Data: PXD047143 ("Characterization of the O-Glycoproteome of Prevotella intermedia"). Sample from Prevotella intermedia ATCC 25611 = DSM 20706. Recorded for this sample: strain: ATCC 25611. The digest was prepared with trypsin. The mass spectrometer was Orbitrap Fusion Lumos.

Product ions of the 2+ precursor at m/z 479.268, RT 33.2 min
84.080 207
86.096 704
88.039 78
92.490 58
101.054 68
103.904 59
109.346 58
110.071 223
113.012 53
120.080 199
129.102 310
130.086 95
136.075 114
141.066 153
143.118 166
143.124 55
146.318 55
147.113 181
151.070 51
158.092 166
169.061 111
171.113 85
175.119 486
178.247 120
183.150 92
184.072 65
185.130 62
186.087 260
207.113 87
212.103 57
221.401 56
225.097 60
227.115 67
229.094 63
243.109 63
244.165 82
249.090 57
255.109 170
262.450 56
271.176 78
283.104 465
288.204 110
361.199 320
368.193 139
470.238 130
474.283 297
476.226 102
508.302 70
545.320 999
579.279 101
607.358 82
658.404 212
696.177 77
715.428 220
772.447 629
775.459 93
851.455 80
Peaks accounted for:
  175.12 y1
  288.20 y2
  474.28 y3
  545.32 y4
  658.40 y5
  715.43 y6
  772.45 y7
  186.09 b2
  243.11 b3
  271.18 y2-NH3
  169.06 b2-NH3
  225.10 b3-H2O
  283.10 b4-NH3
  158.09 a2
  143.12 internal GI-CO
  171.11 internal GI
  185.13 internal IA
  229.09 internal NGG
  86.10 imm L/I
Match: ANGGIAWIR
Match confidence: 99%
Modified residues: none; Molecular formula: C43H68N14O11; Monoisotopic mass: 956.5192 Da; Matched intensity: 56%; Backbone bonds with an ion: 7 of 8; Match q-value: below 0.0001; Residues the ladder does not order: A1-N2